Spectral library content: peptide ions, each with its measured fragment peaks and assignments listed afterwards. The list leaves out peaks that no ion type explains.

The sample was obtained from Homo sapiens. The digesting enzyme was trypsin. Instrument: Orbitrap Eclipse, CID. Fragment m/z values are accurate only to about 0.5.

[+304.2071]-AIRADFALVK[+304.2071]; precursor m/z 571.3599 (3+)
451.37 517 y1
452.33 97 y1 13C
489.95 413 b6^2
525.50 818 b7^2
550.43 469 y2
551.42 116 y2 13C
582.01 415 b8^2
631.59 999 b9^2
663.51 84 y3
664.49 28 y3 13C
734.56 39 y4
735.55 11 y4 13C
1049.62 29 b7
1050.68 16 b7 13C
Certainty: 0.95